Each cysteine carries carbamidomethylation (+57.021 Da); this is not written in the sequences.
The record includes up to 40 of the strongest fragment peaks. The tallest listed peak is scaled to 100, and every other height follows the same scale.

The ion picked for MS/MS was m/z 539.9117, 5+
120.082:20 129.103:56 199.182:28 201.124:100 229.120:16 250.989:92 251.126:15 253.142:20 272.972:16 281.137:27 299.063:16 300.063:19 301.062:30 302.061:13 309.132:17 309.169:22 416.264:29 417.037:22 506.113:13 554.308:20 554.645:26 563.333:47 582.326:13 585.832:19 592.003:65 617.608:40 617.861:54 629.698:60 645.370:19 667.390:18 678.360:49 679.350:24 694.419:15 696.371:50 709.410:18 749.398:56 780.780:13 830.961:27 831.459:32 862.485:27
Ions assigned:
120.082	F immonium
201.124	a2
229.120	b2
416.264	y4
554.308	y15^3+
554.645	y15^3+ isotope
563.333	y5
582.326	b5
592.003	y16^3+
629.698	y17^3+
645.370	y12^2+
667.390	y18^3+
678.360	y6
679.350	b6-17
696.371	b6
709.410	y13^2+
749.398	y7
830.961	y15^2+
831.459	y15^2+ isotope
862.485	y8
Peptide candidates:
  DLKPQNLLINEKGELKLADFGLAR - confident
Mods: none; Elemental formula: C121H203N33O36; Precursor mass error: +5.7 ppm; Backbone bonds with an ion: 13 of 23; Source protein: Cyclin-dependent kinase 17 (CDK17, Q00537)

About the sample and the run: Sample species: Homo sapiens. Cleaved with trypsin. Ion dissociation was performed by HCD.